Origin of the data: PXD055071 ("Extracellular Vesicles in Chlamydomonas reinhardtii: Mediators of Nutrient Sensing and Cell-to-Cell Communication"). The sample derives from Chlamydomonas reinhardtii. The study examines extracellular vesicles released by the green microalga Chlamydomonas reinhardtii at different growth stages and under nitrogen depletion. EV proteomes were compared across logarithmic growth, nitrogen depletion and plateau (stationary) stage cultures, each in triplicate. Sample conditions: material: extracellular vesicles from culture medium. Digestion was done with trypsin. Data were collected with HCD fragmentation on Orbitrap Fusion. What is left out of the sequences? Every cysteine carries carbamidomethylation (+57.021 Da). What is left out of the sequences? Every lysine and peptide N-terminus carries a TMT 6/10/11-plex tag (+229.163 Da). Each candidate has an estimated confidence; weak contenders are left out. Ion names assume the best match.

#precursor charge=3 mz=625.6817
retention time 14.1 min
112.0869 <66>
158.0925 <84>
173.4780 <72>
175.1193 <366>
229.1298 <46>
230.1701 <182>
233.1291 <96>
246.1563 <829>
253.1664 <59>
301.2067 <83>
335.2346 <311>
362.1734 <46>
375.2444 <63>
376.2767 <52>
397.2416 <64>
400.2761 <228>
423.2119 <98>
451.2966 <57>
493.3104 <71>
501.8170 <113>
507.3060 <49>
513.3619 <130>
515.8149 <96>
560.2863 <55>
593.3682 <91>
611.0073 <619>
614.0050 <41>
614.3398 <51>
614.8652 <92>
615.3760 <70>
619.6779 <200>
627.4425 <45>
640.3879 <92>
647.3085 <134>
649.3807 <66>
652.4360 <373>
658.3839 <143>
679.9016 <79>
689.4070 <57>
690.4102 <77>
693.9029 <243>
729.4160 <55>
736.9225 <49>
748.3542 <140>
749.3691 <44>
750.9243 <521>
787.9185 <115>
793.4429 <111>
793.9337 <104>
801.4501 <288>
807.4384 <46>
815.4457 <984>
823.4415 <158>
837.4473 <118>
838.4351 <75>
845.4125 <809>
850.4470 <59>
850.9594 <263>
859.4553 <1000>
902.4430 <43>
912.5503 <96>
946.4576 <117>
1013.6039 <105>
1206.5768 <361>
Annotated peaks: y1 +R = 175.1193, y2 +A = 246.1563, y6 = 647.3085, y7 +T = 748.3542, y8 +P = 845.4125, y8++ = 423.2119, y9 +T = 946.4576, y11 +PY = 1206.5768, y14++ +VIR = 787.9185, b1 +A = 301.2067, b2 +V = 400.2761, b3 +I = 513.3619, b4++ +R = 335.2346, b7++ +PYT = 515.8149, b9++ +PT = 614.8652, b10++ +S = 658.3839, b11++ +A = 693.9029, b12++ +N = 750.9243, b13++ +E = 815.4457, b14++ +A = 850.9594, y1-NH3 = 158.0925, y2-NH3 = 229.1298, b4-NH3 = 652.4360, b5-NH3++ = 375.2444, b6-NH3 = 912.5503, b7-NH3 = 1013.6039, b7-NH3++ = 507.3060, b10-H2O++ = 649.3807, prec-H2O+++ = 619.6779, internal PYT = 362.1734, imm(R-NH3) = 112.0869, whole tag = 230.1701
Match: AVIRPYTPTSANEAR
Estimated confidence: very high, 99%
Formula: C79[13C]4H136N23[15N]O25
Precursor error: +1.0 ppm
Protein: FAD-binding FR-type domain-containing protein (CHLRE_11g481126v5, A0A2K3D8R9)
Protein's organism: Chlamydomonas reinhardtii
Neutral mass: 1874.023 Da
Residues whose order the peaks leave open: P5-Y6